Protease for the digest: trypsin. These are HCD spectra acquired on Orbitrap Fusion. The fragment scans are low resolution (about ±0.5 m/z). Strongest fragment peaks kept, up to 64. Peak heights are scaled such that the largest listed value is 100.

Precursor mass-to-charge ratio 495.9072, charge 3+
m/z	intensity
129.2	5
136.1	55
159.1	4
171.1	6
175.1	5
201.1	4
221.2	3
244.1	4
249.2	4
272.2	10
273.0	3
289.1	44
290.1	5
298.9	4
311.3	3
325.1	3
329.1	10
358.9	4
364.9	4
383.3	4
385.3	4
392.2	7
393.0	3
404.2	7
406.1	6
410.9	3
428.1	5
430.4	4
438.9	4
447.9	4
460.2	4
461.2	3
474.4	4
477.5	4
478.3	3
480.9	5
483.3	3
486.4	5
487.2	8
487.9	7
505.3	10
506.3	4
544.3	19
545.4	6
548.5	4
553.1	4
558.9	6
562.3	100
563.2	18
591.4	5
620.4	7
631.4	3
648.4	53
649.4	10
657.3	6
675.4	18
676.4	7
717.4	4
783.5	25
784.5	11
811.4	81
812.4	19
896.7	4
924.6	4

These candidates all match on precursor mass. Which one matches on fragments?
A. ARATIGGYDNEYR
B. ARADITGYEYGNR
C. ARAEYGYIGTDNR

Selected: C, ARAEYGYIGTDNR.

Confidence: 0.99
Assigned peaks: 136.1 (Imm-Y), 272.2 (y2-NH3), 289.1 (y2), 404.2 (y3), 505.3 (y4), 506.3 (y4 isotope), 544.3 (y5-H2O), 545.4 (y5-H2O isotope), 562.3 (y5), 563.2 (y5 isotope), 591.4 (b5), 648.4 (b6), 649.4 (b6 isotope), 675.4 (y6), 676.4 (y6 isotope), 783.5 (a7), 811.4 (b7), 812.4 (b7 isotope), 924.6 (b8)